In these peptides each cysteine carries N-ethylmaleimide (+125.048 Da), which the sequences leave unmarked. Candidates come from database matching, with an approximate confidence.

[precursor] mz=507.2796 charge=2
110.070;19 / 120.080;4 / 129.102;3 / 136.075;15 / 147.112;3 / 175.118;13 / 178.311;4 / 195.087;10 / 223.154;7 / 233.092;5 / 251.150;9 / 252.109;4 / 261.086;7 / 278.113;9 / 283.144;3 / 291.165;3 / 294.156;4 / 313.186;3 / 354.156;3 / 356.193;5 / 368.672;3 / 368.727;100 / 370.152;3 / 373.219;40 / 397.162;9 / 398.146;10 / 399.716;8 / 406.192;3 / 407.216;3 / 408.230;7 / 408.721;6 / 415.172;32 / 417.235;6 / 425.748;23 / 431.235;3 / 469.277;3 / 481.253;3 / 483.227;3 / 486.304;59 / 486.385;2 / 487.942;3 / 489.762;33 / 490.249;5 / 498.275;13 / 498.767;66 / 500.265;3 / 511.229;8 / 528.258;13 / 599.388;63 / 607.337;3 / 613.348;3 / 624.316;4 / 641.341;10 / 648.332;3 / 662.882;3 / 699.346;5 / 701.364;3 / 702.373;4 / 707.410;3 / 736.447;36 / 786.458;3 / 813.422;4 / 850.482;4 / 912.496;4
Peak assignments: 175.118 is y1, 373.219 is y3, 486.304 is y4, 599.388 is y5, 736.447 is y6, 368.727 is y6^2+, 850.482 is y7, 425.748 is y7^2+, 278.113 is b2, 415.172 is b3, 528.258 is b4, 641.341 is b5, 356.193 is y3-17, 469.277 is y4-17, 417.235 is y7-17^2+, 261.086 is b2-17, 397.162 is b3-18, 398.146 is b3-17, 511.229 is b4-17, 624.316 is b5-17, 500.265 is a4, 613.348 is a5, 498.275 is parent-18^2+, 498.767 is parent-17^2+, 223.154 is HL-28 internal, 251.150 is HL internal, 252.109 is NH internal, 110.070 is imm(H), 136.075 is imm(Y)
Proposed peptides: {"YNHLLPTR": "confident, 99%"}
Mods: none
Mass error: -0.8 ppm
Share of listed intensity explained: 78%
Bonds covered: 6 of 7
Observed mass: 1012.545 Da
Termini: one end was not made by the enzyme
Residues whose order the peaks leave open: P6-T7

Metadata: Species in the dataset: Yarrowia lipolytica and Rhodotorula toruloides. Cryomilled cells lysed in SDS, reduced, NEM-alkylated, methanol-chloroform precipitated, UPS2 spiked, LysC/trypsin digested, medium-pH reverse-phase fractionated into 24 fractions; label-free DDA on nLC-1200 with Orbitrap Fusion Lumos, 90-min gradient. Sample conditions: strain: IFO0880; material: cells; method: label-free data-dependent acquisition, Orbitrap Fusion Lumos. Protease: trypsin. Fragmented by HCD.